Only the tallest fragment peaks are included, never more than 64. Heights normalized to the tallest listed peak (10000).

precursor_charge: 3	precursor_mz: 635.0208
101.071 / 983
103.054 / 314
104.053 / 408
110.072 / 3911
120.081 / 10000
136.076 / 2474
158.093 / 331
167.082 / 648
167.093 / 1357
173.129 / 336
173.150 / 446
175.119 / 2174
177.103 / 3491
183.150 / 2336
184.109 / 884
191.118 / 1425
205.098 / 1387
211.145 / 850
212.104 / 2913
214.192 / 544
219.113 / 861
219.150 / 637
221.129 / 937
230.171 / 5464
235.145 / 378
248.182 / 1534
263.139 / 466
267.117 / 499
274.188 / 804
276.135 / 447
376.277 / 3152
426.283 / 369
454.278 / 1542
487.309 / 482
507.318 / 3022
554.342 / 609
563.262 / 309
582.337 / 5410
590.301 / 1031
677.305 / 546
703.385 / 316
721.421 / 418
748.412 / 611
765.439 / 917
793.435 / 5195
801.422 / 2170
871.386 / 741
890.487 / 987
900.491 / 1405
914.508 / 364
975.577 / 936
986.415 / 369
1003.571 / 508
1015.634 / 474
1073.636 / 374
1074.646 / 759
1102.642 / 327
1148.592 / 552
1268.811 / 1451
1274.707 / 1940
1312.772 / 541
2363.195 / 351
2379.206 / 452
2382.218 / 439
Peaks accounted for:
376.28,y1
507.32,y2
801.42,y4
900.49,y5
454.28,b4
582.34,b5
793.44,b7
890.49,b8
1003.57,b9
1102.64,b10
426.28,a4
554.34,a5
765.44,a7
975.58,a9
1074.65,a10
101.07,imm Q
104.05,imm M
136.08,imm Y
230.17,tag ion
Suggested sequence: RTPVQPNPIVYMMK(tmt)
Assignment confidence: very high
Alternatives: none
PTMs: a TMT 6/10/11-plex tag on K14 | Molecular formula: C83[13C]4H144N21[15N]O21S2 | Monoisotopic mass: 1902.0422 Da | Precursor mass error: -0.9 ppm | Species: Homo sapiens | Measured neutral mass: 1902.041 Da | Residues whose order the peaks leave open: R1-V4, P6-N7, Y11-M12

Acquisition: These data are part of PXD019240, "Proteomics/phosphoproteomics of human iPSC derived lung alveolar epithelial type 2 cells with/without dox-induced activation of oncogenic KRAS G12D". Taxon: Homo sapiens. The sample was digested using trypsin. MS/MS acquired on Q Exactive HF-X. Fragment m/z values are singly charged equivalents where a charge could be assigned, and as recorded otherwise.